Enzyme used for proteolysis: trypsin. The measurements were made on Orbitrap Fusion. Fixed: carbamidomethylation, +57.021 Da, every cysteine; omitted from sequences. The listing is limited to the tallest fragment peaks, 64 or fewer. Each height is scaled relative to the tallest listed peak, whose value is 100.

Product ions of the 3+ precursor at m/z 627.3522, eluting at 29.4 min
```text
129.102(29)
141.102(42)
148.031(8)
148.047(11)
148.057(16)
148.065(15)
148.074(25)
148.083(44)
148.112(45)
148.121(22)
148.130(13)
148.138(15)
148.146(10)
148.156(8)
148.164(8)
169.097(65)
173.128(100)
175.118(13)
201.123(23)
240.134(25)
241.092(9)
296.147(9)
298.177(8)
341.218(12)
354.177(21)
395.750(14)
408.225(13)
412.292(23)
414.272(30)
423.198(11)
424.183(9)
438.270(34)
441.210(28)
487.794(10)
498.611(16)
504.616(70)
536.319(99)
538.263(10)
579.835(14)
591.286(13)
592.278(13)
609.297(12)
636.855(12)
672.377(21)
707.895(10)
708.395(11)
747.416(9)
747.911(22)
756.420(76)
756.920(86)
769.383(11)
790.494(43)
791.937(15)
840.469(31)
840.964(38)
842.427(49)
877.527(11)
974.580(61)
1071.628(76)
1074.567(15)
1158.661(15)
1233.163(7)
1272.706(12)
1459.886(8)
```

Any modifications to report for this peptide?
No, none to report.

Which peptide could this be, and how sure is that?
{"SLPAPAANSPPSPVRPPPK": 0.99}

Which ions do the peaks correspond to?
{"y3": 341.218, "y4": 438.270, "y7": 790.494, "y7^2": 395.750, "y8": 877.527, "y9": 974.580, "y9^2": 487.794, "y10": 1071.628, "y10^2": 536.319, "y11": 1158.661, "y11^2": 579.835, "y12": 1272.706, "y12^2": 636.855, "y13^2": 672.377, "y14^2": 707.895, "y15^2": 756.420, "y16^2": 791.937, "y17^2": 840.469, "b2": 201.123, "b3": 298.177, "y1-H2O": 129.102, "y15-H2O^2": 747.416, "y15-NH3^2": 747.911, "a2": 173.128, "int(PA-CO)": 141.102, "int(PA)": 169.097, "int(APA)": 240.134, "int(PAAN)": 354.177, "int(PAPAA)": 408.225, "int(PAANS)": 441.210, "int(PAANSP)": 538.263, "y14^2 isotope": 708.395, "y15^2 isotope": 756.920, "y17^2 isotope": 840.964}

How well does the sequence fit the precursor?
We calculate m/z 627.3511, so the error is +1.7 ppm.

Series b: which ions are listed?
b2 and b3.